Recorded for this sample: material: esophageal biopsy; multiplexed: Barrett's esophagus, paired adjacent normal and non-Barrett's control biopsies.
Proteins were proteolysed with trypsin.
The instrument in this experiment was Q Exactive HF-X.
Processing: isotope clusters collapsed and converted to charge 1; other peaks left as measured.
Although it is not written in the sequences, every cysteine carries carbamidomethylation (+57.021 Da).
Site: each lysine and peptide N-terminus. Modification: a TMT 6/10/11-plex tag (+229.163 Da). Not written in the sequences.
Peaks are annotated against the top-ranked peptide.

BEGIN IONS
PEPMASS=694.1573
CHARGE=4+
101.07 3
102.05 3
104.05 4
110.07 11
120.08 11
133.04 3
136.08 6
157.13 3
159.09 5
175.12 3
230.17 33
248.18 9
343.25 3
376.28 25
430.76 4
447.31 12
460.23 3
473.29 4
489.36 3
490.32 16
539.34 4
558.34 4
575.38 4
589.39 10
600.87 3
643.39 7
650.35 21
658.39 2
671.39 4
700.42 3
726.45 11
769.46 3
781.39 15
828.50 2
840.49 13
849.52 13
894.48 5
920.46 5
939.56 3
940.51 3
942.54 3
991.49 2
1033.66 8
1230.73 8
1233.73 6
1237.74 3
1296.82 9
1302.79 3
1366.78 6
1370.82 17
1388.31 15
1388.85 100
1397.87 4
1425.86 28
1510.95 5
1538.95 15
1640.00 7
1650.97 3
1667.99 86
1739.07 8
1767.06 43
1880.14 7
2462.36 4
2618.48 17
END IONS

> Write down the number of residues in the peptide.
Residues: 17.

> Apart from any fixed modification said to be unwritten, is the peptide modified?
Nope.

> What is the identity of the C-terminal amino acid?
Lysine [K].

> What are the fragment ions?
y(1) +K at 376.28; y(3) +CN at 650.35; y(4) +M at 781.39; y(5) +L at 894.48; b(2) +FL at 490.32; b(3) +V at 589.39; b(4) +H at 726.45; b(5) +N at 840.49; b(6) +V at 939.56; b(7) +K at 1296.82; b(8) +E at 1425.86; b(9) +L at 1538.95; b(10) +E at 1667.99; b(11) +V at 1767.06; b(12) +L at 1880.14; b(10)-NH3 at 1650.97; a(8) at 1397.87; a(9) at 1510.95; a(10) at 1640.00; a(11) at 1739.07; NVKE internal at 700.42; imm E at 102.05; imm M at 104.05; imm H at 110.07; imm F at 120.08; imm C(cam) at 133.04; whole tag at 230.17

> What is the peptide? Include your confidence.
FLVHNVKELEVLLMCNK, very strong

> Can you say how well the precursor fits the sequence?
The deviation from the calculated m/z of 694.1573 is -0.1 ppm.

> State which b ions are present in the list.
b2, b3, b4, b5, b6, b7, b8, b9, b10, b11 and b12.